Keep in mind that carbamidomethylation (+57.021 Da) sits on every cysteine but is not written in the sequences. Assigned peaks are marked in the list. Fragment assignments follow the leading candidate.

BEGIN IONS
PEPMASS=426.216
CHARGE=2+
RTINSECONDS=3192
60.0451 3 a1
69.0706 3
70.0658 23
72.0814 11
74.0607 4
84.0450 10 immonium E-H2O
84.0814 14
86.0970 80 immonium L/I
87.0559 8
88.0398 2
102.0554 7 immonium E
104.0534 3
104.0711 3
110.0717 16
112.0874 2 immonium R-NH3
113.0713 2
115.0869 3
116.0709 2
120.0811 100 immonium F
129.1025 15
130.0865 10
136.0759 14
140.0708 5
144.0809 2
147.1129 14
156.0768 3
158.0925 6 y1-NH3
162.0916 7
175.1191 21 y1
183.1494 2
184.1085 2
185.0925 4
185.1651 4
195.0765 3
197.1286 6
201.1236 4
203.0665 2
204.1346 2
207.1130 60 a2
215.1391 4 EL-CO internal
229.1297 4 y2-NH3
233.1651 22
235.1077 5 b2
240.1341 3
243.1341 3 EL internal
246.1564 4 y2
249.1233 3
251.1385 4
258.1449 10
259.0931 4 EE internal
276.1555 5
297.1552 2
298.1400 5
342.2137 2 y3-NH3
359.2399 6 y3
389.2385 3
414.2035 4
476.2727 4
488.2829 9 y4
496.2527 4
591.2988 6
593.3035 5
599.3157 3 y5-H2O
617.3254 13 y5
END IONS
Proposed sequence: SFEELAR
Reliability: 99%
Mods: none; Theoretical neutral mass: 850.4185 Da; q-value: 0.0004; Protein: Probable endonuclease 4 (nfo, P63537); Protein's organism: Staphylococcus aureus; Order taken from the database: S1-F2

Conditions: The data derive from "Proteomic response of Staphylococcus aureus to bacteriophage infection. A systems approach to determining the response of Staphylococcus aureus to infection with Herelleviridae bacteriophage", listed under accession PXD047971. Sample from Staphylococcus aureus. The sample: strain: SA191REV (sequence type 239); material: cells; medium: LB. The enzyme used for digestion was trypsin. The peptides were measured on Q Exactive HF.